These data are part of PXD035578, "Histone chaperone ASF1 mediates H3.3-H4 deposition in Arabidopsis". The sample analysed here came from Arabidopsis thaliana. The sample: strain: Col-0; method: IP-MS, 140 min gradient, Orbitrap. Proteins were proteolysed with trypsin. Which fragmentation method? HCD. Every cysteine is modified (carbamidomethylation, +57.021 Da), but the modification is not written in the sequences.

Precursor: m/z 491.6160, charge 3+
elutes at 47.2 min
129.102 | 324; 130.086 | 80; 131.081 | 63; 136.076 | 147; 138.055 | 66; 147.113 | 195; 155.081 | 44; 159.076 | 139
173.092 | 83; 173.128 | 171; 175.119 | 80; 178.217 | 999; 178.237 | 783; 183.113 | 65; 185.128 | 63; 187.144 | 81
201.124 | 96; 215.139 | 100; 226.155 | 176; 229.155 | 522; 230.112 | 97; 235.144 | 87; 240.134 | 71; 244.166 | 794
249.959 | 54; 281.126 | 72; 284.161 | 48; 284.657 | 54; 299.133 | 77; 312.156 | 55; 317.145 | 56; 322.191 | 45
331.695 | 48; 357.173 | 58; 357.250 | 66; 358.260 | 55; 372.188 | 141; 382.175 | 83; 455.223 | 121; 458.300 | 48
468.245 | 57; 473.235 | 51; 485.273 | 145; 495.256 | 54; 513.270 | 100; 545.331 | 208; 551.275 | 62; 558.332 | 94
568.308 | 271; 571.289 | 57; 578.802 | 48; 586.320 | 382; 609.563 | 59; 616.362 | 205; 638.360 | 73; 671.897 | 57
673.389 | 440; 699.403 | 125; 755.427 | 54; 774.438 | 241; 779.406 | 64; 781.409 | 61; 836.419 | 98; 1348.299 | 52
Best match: KQDITITGASTLPK
Match confidence: 0.99
Alternatives: nothing close
PTMs: none
Molecular formula: C64H113N17O22
Precursor error: +1.1 ppm
Explained intensity: 44%
Cleavages seen: 11 of 13
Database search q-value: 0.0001
Observed mass: 1471.826 Da
Fragment matches:
129.102 | 324 "y1-H2O+"; 130.086 | 80 "y1-NH3+"; 131.081 | 63 "?"; 136.076 | 147 "?"; 138.055 | 66 "?"; 147.113 | 195 "y1+"; 155.081 | 44 "?"; 159.076 | 139 "?"
173.092 | 83 "?"; 173.128 | 171 "?"; 175.119 | 80 "?"; 178.217 | 999 "?"; 178.237 | 783 "?"; 183.113 | 65 "?"; 185.128 | 63 "?"; 187.144 | 81 "?"
201.124 | 96 "?"; 215.139 | 100 "?"; 226.155 | 176 "y2-H2O+"; 229.155 | 522 "?"; 230.112 | 97 "internal-TGA"; 235.144 | 87 "?"; 240.134 | 71 "b2-NH3+"; 244.166 | 794 "y2+"
249.959 | 54 "?"; 281.126 | 72 "?"; 284.161 | 48 "?"; 284.657 | 54 "b5-H2O++"; 299.133 | 77 "?"; 312.156 | 55 "?"; 317.145 | 56 "internal-TGAS"; 322.191 | 45 "?"
331.695 | 48 "?"; 357.173 | 58 "?"; 357.250 | 66 "y3+"; 358.260 | 55 "?"; 372.188 | 141 "b3+"; 382.175 | 83 "?"; 455.223 | 121 "?"; 458.300 | 48 "y4+"
468.245 | 57 "b4-NH3+"; 473.235 | 51 "?"; 485.273 | 145 "b4+"; 495.256 | 54 "?"; 513.270 | 100 "?"; 545.331 | 208 "y5+"; 551.275 | 62 "?"; 558.332 | 94 "?"
568.308 | 271 "b5-H2O+"; 571.289 | 57 "?"; 578.802 | 48 "?"; 586.320 | 382 "b5+"; 609.563 | 59 "?"; 616.362 | 205 "y6+"; 638.360 | 73 "?"; 671.897 | 57 "?"
673.389 | 440 "y7+"; 699.403 | 125 "b6+"; 755.427 | 54 "?"; 774.438 | 241 "y8+"; 779.406 | 64 "?"; 781.409 | 61 "?"; 836.419 | 98 "?"; 1348.299 | 52 "?"